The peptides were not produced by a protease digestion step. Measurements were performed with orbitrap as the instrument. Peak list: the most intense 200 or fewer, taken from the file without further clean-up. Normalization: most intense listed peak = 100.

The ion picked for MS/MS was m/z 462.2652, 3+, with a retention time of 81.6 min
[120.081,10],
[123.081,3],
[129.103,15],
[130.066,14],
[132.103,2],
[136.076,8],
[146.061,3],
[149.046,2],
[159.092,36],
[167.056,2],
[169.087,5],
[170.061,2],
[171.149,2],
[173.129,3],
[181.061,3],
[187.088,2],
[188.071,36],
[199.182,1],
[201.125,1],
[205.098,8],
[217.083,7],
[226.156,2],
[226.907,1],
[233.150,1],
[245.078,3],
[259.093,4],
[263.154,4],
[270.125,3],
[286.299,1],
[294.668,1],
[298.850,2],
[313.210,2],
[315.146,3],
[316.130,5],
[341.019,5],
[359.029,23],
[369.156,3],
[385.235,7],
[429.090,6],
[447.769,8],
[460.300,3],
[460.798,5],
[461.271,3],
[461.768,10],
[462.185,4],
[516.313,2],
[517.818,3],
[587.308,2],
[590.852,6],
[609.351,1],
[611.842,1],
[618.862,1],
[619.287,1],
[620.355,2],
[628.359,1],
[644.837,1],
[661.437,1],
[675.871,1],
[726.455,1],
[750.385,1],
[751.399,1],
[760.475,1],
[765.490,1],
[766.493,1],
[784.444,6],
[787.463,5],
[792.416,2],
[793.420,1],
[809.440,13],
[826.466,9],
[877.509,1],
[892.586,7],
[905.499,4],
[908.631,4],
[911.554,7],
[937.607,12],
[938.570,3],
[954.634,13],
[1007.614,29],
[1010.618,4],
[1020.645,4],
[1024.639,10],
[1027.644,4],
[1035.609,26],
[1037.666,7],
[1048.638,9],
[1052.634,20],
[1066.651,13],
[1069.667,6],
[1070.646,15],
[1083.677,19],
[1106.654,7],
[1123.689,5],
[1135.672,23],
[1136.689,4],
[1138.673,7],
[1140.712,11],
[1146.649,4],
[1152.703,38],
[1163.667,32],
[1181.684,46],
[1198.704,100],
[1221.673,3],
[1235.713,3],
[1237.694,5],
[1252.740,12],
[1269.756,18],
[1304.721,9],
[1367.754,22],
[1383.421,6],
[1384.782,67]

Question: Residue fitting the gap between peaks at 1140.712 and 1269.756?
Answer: Observed 129.044, residue mass 129.043, matched to glutamate (E).

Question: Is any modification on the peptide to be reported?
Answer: No, none to report.

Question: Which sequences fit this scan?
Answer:
- DELRRRIIQW, 0.99

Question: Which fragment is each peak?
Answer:
y1+: 205.10
y8+: 1140.71
y9+: 1269.76
b2+: 245.08
b6+: 826.47
b8+: 1052.63
b9++: 590.85
y1-H2O+: 187.09
y2-H2O+: 315.15
y2-NH3+: 316.13
y8-NH3+: 1123.69
y9-NH3+: 1252.74
b6-NH3+: 809.44
b8-NH3+: 1035.61
b8-H2O++: 517.82
b9-NH3+: 1163.67
a2+: 217.08
a8+: 1024.64
prec+: 1384.78
W immonium: 159.09

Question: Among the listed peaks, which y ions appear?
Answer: y1, y8 and y9.

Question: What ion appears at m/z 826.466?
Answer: You are looking at b6+ at m/z 826.466, which corresponds to the first 6 residues (DELRRR), charge 1+.

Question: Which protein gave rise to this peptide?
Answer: Follistatin-related protein 1 (FSTL1, Q12841), residues 119 to 128.